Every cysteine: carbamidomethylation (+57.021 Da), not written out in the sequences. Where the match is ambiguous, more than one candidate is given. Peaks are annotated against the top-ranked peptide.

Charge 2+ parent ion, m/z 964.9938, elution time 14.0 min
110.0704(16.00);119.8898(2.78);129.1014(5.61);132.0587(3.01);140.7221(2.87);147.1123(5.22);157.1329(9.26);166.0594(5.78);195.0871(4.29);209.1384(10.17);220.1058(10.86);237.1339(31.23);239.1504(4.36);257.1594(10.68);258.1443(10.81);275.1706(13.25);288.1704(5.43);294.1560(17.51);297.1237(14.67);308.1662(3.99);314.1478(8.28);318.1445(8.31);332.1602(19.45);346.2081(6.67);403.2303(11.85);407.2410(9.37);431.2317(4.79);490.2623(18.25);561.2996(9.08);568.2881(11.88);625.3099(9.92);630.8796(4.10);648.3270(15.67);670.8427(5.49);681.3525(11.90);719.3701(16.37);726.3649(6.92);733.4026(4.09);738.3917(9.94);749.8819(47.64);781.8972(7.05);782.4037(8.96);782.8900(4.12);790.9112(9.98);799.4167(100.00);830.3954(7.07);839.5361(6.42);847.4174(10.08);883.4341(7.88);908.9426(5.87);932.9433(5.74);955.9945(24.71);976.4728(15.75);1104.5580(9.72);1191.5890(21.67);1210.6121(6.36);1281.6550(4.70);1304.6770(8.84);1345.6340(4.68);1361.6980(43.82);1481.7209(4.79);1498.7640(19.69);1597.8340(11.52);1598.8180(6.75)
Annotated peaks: y1 = 147.1123 | y2 = 275.1706 | y3 = 346.2081 | y4 = 403.2303 | y5 = 490.2623 | y6 = 561.2996 | y7 = 648.3270 | y8 = 719.3701 | y9 = 847.4174 | y10 = 976.4728 | y11 = 1104.5580 | y12 = 1191.5890 | y13 = 1304.6770 | y14 = 1361.6980 | y14++ = 681.3525 | y15 = 1498.7640 | y15++ = 749.8819 | y16 = 1597.8340 | y16++ = 799.4167 | b2 = 332.1602 | b3 = 431.2317 | b4 = 568.2881 | b5 = 625.3099 | b6 = 738.3917 | b10 = 1210.6121 | b11 = 1281.6550 | y1-H2O = 129.1014 | y2-H2O = 257.1594 | y2-NH3 = 258.1443 | y9-NH3 = 830.3954 | y15-NH3 = 1481.7209 | y16-NH3++ = 790.9112 | b2-H2O = 314.1478 | b17-NH3++ = 883.4341 | parent-H2O++ = 955.9945 | internal HG = 195.0871 | internal VH-CO = 209.1384 | internal VH = 237.1339 | internal VHG = 294.1560 | internal W[Dioxidation]V = 318.1445 | internal VHGL = 407.2410 | imm(H) = 110.0704
Match: LW[Dioxidation]VHGLSKEQASASGAQK (prob. 90%)
Chemical formula: C83H133N25O28 | Theoretical neutral mass: 1927.9752 Da | Error: -1.1 ppm | Explained intensity: 83% | Bond coverage: 16 of 17 | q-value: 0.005 | Protein: Semenogelin-2 (SEMG2, Q02383) | Residues: 166-183 | Observed mass: 1927.973 Da | Stretches of unproven order: L1-W2

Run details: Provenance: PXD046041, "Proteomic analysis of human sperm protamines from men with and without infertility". Organism: Homo sapiens. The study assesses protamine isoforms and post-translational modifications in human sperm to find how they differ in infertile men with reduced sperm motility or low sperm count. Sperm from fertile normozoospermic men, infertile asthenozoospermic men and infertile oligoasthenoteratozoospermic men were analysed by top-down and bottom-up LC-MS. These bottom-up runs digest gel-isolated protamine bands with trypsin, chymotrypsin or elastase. The sample: material: sperm; extract: acid-extracted protamines, gel bands of protamine 1 and 2. Digestion: trypsin. The instrument was Orbitrap Fusion Lumos.